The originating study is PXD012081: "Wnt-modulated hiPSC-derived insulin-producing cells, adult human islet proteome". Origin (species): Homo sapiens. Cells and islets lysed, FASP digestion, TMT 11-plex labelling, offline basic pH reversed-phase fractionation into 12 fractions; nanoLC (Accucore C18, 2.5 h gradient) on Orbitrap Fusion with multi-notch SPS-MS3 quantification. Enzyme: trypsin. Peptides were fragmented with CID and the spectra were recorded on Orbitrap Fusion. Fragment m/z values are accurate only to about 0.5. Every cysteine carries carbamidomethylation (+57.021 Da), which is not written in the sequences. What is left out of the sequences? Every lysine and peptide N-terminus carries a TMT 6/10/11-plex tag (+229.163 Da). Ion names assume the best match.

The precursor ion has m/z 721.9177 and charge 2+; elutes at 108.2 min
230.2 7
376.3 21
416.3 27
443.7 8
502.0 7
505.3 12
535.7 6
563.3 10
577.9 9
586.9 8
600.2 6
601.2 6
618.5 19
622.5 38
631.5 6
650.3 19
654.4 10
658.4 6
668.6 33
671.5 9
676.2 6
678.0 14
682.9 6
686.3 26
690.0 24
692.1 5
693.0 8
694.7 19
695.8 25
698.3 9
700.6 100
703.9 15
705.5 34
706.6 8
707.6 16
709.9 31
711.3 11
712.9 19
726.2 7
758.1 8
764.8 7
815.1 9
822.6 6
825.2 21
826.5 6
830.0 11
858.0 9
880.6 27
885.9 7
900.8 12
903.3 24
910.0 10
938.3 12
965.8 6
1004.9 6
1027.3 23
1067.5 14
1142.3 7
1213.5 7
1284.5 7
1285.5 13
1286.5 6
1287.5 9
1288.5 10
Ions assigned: 376.3 is y1 | 505.3 is y2 | 618.5 is y3 | 880.6 is y5 | 416.3 is b2 | 563.3 is b3 | 726.2 is b4 | 825.2 is b5 | 938.3 is b6 | 1067.5 is b7 | 712.9 is precursor-H2O^2
ID: ADFYVLEK 99%
PTMs: only the fixed ones; Elemental formula: C63[13C]8H109N11[15N]2O18; Theoretical neutral mass: 1441.8223 Da; Precursor error: -1.0 ppm; Share of listed intensity explained: 20%; Source protein: Transcription elongation factor, mitochondrial (TEFM, Q96QE5); Order not shown by the fragments: A1-D2